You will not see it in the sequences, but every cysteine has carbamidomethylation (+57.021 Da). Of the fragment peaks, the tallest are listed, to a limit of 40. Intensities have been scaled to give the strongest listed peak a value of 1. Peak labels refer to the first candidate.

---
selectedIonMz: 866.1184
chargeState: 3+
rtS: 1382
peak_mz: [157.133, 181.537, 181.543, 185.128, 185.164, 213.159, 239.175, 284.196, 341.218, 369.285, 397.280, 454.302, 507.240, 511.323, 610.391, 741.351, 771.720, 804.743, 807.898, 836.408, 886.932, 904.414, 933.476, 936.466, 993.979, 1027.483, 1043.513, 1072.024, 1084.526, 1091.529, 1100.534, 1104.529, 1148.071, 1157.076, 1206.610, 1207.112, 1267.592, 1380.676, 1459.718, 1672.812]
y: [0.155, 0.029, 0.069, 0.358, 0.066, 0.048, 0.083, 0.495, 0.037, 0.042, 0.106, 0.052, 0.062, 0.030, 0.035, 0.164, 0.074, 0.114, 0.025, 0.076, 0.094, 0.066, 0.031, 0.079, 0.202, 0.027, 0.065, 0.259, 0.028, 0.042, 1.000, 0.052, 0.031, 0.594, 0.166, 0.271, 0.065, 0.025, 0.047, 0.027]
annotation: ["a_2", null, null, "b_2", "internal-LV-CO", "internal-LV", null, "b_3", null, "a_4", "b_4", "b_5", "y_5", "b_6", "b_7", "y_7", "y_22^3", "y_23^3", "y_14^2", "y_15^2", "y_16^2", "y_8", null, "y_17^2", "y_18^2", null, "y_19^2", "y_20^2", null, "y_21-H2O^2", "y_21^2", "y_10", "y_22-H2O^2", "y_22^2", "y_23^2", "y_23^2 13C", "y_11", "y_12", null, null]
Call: ALVLGGVDVTGPHLYSIYPHGSTDK
Est. probability: 0.99
Not ruled out: n/a
PTMs: none; Formula: C118H182N30O36; Precursor error: +0.0 ppm; Intensity explained: 93%; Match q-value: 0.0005; Source protein: Proteasome subunit beta type-7 (PSMB7, Q99436); Protein positions: 140-164; Protein's organism: Homo sapiens; Order taken from the database: A1-L2, P12-H13, S16-I17, P19-H20, G21-K25

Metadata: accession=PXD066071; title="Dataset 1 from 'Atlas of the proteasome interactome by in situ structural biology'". Sample origin: Homo sapiens. Experimental condition: treatment: in situ SDA crosslinking with UV; fraction: SEC fraction 6. The peptides come from proteins digested with trypsin. For these measurements the instrument was Orbitrap Eclipse.